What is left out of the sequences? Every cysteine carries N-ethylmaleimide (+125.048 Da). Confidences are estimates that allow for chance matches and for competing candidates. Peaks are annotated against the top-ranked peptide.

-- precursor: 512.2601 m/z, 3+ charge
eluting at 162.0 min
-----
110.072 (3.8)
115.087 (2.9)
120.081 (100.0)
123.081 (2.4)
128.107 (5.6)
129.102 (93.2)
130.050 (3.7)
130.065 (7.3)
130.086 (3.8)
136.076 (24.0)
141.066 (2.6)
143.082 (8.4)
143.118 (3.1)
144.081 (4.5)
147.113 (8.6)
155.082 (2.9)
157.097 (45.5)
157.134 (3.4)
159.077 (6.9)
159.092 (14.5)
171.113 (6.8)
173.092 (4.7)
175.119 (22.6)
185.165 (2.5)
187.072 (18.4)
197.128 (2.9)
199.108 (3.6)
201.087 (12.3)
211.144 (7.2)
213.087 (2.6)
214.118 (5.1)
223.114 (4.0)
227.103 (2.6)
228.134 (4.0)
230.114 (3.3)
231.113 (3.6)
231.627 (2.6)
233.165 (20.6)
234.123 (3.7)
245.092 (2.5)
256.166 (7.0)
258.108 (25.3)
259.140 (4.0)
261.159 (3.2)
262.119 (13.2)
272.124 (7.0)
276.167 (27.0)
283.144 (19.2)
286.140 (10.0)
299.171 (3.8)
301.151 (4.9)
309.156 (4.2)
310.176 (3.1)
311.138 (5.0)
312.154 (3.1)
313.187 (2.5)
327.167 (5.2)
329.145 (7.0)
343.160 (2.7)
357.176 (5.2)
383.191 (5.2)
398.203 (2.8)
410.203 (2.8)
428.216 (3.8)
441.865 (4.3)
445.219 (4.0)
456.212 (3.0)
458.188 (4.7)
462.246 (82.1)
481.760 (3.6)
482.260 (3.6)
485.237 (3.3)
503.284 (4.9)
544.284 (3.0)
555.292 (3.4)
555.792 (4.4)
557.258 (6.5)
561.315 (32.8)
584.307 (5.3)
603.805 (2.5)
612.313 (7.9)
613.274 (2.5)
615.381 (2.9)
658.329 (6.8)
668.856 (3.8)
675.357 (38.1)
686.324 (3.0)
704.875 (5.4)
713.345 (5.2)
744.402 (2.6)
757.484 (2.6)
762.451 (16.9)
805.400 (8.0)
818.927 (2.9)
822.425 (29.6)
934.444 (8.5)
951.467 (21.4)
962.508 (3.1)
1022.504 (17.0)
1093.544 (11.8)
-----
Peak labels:
175.119: y1 +R
276.167: y2 +T
462.246: y3 +W
231.627: y3(2+)
561.315: y4 +V
675.357: y5 +N
822.425: y6 +F
951.467: y7 +E
1022.504: y8 +A
1093.544: y9 +A
157.097: b2 +GV
256.166: b3 +V
313.187: b4 +G
584.307: b7 +EAA
713.345: b8 +E
259.140: y2-NH3
445.219: y3-NH3
223.114: y3-NH3(2+)
544.284: y4-NH3
658.329: y5-NH3
805.400: y6-NH3
934.444: y7-NH3
129.102: a2
115.087: internal AA-CO
143.082: internal AA
159.077: internal GE-CO
173.092: internal EA-CO
187.072: internal GE
201.087: internal EA
214.118: internal NV
234.123: internal FN-CO
258.108: internal GEA
262.119: internal FN
272.124: internal EAA
286.140: internal VGE
329.145: internal GEAA
357.176: internal VGEA
120.081: imm. F
159.092: imm. W
Candidate: GVVGEAAEFNVWTR (prob. 0.99)
Formula: C69H103N19O21 | Monoisotopic mass: 1533.7576 Da | Precursor error: +0.6 ppm | Explained intensity: 70% | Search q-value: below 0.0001

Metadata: The sample comes from Drosophila melanogaster. Sample conditions: strain: S2R+; material: cells; genotype: control knockdown (lacZ dsRNA). Cleavage enzyme: trypsin. Fragmentation: HCD; instrument: Q Exactive Plus.